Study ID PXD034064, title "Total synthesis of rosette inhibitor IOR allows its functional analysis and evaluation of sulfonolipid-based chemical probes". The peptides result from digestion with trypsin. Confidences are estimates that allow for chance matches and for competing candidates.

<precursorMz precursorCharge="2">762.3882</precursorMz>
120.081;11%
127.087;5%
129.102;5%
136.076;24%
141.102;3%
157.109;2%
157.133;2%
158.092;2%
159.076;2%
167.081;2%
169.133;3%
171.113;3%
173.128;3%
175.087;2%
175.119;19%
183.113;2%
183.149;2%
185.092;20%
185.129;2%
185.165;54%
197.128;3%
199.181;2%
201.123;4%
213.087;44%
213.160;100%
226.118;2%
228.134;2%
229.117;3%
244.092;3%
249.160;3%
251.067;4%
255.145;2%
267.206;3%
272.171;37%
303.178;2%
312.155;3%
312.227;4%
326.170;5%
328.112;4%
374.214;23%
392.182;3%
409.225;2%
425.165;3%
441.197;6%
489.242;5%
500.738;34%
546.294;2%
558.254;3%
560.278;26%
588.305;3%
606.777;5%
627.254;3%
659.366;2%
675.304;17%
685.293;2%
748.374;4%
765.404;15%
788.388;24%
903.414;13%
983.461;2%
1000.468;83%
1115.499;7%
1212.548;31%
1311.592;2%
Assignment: VLVPDPDLDADAQR
Assignment confidence: near certain
Bond coverage: 12 of 13; From protein: ubiquitinyl hydrolase 1 (PTSG_11701, F2TZU7); Protein's organism: Salpingoeca rosetta; Order not shown by the fragments: V1-L2
What each peak is:
213.16 → b_2
1000.47 → y_9
185.17 → a_2
213.09 → int PD
500.74 → y_9²⁺
1212.55 → y_11
560.28 → y_5
788.39 → y_7
374.21 → y_3
185.09 → int PD-CO
175.12 → y_1
675.30 → y_6
903.41 → y_8
1115.50 → y_10
441.20 → int DPDL
489.24 → y_4
606.78 → y_11²⁺
326.17 → int PDL
328.11 → int DPD
312.23 → b_3
201.12 → int DL-CO
229.12 → int DL
312.16 → int VPD
197.13 → int VP
425.17 → int PDPD
558.25 → y_10²⁺
169.13 → int VP-CO
158.09 → y_1-NH3
303.18 → y_2
157.11 → y_1-H2O